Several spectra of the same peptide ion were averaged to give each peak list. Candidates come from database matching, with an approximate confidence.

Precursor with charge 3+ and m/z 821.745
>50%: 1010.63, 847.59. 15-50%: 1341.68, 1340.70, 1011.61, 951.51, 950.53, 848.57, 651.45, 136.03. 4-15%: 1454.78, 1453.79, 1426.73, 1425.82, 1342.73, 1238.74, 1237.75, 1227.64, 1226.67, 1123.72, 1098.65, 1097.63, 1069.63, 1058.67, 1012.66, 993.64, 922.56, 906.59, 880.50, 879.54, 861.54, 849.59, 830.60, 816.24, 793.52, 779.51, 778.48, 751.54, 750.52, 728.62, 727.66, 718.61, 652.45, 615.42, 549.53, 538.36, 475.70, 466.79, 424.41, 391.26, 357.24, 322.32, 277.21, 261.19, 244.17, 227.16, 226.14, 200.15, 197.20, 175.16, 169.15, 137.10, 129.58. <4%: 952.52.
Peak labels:
m/z 175.16: y1
m/z 322.32: y2
m/z 226.14: y3²⁺
m/z 538.36: y4
m/z 651.45: y5
m/z 750.52: y6
m/z 847.59: y7
m/z 424.41: y7²⁺
m/z 1010.63: y8
m/z 1123.72: y9
m/z 1237.75: y10
m/z 615.42: b5
m/z 778.48: b6
m/z 879.54: b7
m/z 950.53: b8
m/z 1097.63: b9
m/z 549.53: b9²⁺
m/z 1226.67: b10
m/z 1340.70: b11
m/z 1453.79: b12
m/z 727.66: b12²⁺
m/z 830.60: y7-NH3
m/z 993.64: y8-NH3
m/z 861.54: b7-H2O
m/z 718.61: b12-H2O²⁺
m/z 357.24: a3
m/z 922.56: a8
m/z 1069.63: a9
m/z 136.03: Y immonium
m/z 652.45: y5 iso1
m/z 751.54: y6 iso1
m/z 779.51: b6 iso1
m/z 848.57: y7 iso1
m/z 951.51: b8 iso1
m/z 1011.61: y8 iso1
m/z 1098.65: b9 iso1
m/z 1227.64: b10 iso1
m/z 1238.74: y10 iso1
m/z 1341.68: b11 iso1
m/z 1454.78: b12 iso1
Proposed sequence: VREETYTAFENIYPVLSEFR, 99%
Molecular formula: C113H167N27O35
Bonds covered: 15 of 19
Organism: Zea mays
Order not shown by the fragments: V1-T5

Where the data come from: Sample: Zea mays. Fragmented by HCD. Fragment m/z values are accurate only to about 0.5.